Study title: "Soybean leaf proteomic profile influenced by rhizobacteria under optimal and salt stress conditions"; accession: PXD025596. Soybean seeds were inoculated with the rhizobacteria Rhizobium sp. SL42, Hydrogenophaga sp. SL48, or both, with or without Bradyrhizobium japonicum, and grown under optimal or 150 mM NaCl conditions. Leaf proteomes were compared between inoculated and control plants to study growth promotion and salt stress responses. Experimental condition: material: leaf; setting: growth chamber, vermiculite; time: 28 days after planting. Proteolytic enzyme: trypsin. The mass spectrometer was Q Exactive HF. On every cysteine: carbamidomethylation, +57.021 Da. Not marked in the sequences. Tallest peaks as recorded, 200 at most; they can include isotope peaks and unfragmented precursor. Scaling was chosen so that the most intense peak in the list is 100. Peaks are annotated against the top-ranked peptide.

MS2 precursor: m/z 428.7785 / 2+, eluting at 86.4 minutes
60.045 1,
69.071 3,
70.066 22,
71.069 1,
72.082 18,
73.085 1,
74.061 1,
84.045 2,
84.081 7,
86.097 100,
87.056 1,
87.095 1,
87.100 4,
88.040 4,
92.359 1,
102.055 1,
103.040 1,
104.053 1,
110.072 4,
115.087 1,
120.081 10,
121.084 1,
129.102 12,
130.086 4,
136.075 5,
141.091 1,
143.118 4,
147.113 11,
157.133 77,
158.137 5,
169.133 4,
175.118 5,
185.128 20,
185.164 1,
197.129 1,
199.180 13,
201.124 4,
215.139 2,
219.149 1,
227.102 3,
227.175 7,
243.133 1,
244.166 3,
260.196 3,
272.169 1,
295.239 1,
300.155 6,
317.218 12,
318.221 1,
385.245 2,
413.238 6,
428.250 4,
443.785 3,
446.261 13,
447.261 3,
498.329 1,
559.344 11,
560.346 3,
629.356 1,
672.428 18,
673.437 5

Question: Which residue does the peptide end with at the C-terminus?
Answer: The residue is lysine (K).

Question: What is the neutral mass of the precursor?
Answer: Subtract 1.00728 from the m/z and multiply the result by 2: 855.542 Da.

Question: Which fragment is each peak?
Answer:
m/z 84.045: imm(E-H2O)
m/z 84.081: imm(K-NH3)
m/z 86.097: imm(L/I)
m/z 87.100: imm(L/I) iso1
m/z 102.055: imm(E)
m/z 129.102: y(1)-H2O
m/z 130.086: y(1)-NH3
m/z 147.113: y(1)
m/z 157.133: a(2)
m/z 158.137: a(2) iso1
m/z 185.128: b(2)
m/z 199.180: int(IL-CO)
m/z 215.139: int(IE-CO)
m/z 227.175: int(IL)
m/z 243.133: int(IE)
m/z 260.196: y(2)
m/z 300.155: int(IEG)
m/z 317.218: y(3)
m/z 318.221: y(3) iso1
m/z 413.238: int(LIEG)
m/z 428.250: y(4)-H2O
m/z 446.261: y(4)
m/z 447.261: y(4) iso1
m/z 559.344: y(5)
m/z 560.346: y(5) iso1
m/z 672.428: y(6)
m/z 673.437: y(6) iso1

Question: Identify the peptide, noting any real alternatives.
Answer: AILIEGLK, confident

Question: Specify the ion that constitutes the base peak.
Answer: Identity of m/z 86.097: imm(L/I) - the immonium ion of leucine or isoleucine.

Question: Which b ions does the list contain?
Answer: b2.